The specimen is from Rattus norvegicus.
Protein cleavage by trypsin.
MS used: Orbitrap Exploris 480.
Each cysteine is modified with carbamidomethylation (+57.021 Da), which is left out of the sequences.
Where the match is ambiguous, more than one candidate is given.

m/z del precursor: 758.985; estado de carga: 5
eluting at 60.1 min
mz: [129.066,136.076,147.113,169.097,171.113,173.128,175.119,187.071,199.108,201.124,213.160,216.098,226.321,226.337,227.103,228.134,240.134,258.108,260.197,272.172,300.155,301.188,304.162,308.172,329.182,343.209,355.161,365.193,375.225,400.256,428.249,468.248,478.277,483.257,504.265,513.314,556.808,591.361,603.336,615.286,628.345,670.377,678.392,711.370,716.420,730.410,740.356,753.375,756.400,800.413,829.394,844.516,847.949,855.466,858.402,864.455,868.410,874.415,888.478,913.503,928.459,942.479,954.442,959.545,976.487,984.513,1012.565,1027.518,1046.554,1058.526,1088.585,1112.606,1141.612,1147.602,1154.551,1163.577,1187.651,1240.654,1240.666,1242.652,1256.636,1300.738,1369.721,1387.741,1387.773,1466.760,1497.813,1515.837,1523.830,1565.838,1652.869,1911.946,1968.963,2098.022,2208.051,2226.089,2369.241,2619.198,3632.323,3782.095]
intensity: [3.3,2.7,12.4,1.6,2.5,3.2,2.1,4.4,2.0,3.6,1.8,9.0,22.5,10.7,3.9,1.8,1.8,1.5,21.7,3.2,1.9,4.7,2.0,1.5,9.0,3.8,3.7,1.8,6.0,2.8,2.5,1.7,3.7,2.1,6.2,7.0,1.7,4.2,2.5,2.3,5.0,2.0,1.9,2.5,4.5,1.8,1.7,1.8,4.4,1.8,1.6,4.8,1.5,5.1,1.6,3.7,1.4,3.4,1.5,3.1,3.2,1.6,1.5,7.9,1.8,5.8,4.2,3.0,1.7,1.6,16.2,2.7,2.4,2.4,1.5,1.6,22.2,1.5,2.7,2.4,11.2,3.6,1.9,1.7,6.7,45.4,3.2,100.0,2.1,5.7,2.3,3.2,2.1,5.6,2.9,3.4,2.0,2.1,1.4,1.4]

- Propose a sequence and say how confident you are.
  LGHGLLSGEYSKPALESGDGEQVPEQKEVQDGIAPR
Match confidence: very strong, 99%
Not ruled out: none found

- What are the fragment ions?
  136.076 -> imm. Y, 171.113 -> b2, 175.119 -> y1, 272.172 -> y2, 308.172 -> b3, 343.209 -> y3, 355.161 -> int PEQ, 365.193 -> b4, 478.277 -> b5, 483.257 -> int PEQK, 513.314 -> y5, 556.808 -> y10^2, 591.361 -> b6, 628.345 -> y6, 678.392 -> b7, 711.370 -> int PEQKEV, 756.400 -> y7, 855.466 -> y8, 864.455 -> b9, 976.487 -> y27^3, 984.513 -> y9, 1027.518 -> b10, 1112.606 -> y10, 1154.551 -> b23-17^2, 1240.666 -> y11, 1242.652 -> b12, 1369.721 -> y12, 1466.760 -> y13, 1523.830 -> b15, 1565.838 -> y14, 1652.869 -> b16, 1911.946 -> b19, 1968.963 -> b20, 2098.022 -> b21, 2208.051 -> b22-18, 2226.089 -> b22

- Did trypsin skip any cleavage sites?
  The count is 1, after K27.

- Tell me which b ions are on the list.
  b2, b3, b4, b5, b6, b7, b9, b10, b12, b15, b16, b19, b20, b21 and b22.

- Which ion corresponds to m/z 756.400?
  m/z 756.400, ion y7, the last 7 residues (QDGIAPR), charge 1+.

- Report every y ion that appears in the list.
  y1, y2, y3, y5, y6, y7, y8, y9, y10, y11, y12, y13, y14 and y27.